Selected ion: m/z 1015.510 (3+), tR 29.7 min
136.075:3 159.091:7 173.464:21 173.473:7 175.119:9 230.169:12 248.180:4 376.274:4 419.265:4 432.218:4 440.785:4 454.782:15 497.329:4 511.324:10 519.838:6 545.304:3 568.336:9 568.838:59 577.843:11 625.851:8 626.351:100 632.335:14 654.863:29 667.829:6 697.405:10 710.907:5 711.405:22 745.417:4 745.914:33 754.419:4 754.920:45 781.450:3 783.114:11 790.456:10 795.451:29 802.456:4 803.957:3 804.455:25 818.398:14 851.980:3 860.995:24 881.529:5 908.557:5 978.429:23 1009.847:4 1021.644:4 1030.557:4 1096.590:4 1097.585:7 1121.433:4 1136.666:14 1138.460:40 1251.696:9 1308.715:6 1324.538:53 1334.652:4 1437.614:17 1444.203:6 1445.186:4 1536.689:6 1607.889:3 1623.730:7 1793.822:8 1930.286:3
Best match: (tmt)-SK(tmt)YAIDN(deam)GISVIWC(cam)C(cam)GESLQER (prob. 0.99)
Mods: a TMT 6/10/11-plex tag on the N-terminus, a TMT 6/10/11-plex tag on K2, deamidation on N7, carbamidomethylation on C14 and carbamidomethylation on C15; Elemental formula: C126[13C]8H212N32[15N]2O42S2; Theoretical neutral mass: 3043.5149 Da; Explained intensity: 79%; Bonds covered: 17 of 21; Protein: Triosephosphate isomerase (CTHT_0025650, G0S613); Residues whose order the peaks leave open: S1-Y3, G16-E17, Q20-E21
Ion assignments: imm(Y) 136.075 | imm(W) 159.091 | y1 175.119 | intact tag 230.169 | b3^2+ 419.265 | y3 432.218 | b4^2+ 454.782 | b5^2+ 511.324 | y4 545.304 | b6^2+ 568.838 | b7^2+ 626.351 | y5 632.335 | b8^2+ 654.863 | b9^2+ 711.405 | b10-H2O^2+ 745.914 | b10^2+ 754.920 | b11-H2O^2+ 795.451 | b11^2+ 804.455 | y7 818.398 | b12^2+ 860.995 | b4 908.557 | y8 978.429 | b5 1021.644 | y9-NH3 1121.433 | b6 1136.666 | y9 1138.460 | b7 1251.696 | b8 1308.715 | y10 1324.538 | y11 1437.614 | y12 1536.689 | b11 1607.889 | y13 1623.730 | y15 1793.822

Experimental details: Organism of origin: Thermochaetoides thermophila. Conditions of this sample: strain: CGMCC 3.17990; material: mycelium; medium: CCM medium; time: 3 days growth; temperature: 30, 50 and 55 °C mixed in one TMT set; fraction: 3. Peptides were produced with trypsin as the protease. The mass spectrometer used was Q Exactive Plus, with HCD as the fragmentation method.